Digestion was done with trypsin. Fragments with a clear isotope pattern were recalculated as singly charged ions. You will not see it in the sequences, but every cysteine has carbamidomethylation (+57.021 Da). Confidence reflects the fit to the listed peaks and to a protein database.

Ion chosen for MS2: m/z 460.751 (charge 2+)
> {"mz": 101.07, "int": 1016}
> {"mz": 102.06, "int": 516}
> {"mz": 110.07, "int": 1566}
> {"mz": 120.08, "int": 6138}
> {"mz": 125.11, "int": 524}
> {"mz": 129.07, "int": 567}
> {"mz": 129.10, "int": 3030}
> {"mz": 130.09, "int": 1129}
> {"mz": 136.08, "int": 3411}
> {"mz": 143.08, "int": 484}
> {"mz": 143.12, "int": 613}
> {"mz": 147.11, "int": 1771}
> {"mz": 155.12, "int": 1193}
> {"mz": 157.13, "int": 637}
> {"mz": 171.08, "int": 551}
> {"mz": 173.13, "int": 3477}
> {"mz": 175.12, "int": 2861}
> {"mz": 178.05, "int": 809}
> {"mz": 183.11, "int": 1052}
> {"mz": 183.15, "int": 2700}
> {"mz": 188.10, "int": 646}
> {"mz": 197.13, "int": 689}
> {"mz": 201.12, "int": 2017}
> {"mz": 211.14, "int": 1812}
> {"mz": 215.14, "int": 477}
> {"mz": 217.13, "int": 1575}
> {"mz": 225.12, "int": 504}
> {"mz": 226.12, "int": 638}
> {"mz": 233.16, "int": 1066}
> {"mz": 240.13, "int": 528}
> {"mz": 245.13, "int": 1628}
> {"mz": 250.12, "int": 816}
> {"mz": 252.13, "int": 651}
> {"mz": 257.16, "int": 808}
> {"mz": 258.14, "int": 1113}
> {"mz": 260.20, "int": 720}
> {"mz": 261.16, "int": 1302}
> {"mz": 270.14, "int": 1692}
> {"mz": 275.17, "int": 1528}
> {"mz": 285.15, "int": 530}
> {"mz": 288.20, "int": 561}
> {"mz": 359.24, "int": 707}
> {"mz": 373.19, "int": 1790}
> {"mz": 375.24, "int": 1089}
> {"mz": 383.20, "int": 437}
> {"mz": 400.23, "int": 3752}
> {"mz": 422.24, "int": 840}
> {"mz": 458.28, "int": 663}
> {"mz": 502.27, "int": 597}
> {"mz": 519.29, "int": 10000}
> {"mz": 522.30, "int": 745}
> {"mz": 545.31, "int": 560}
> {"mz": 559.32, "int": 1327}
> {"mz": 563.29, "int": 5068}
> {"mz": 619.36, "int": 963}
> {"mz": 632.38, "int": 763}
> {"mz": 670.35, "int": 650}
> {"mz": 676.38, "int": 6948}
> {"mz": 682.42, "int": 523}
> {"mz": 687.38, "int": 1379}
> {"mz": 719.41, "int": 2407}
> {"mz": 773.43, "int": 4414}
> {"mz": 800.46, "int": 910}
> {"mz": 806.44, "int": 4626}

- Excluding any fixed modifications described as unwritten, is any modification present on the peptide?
  No, there is none to report.

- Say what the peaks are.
  175.12: y1
400.23: y3
563.29: y4
676.38: y5
773.43: y6
245.13: b2
383.20: y3-NH3
217.13: a2
502.27: int(LYPQ)
101.07: imm Q
120.08: imm F
136.08: imm Y

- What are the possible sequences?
  FPLYPQR
Est. probability: 98%
Other contenders: none close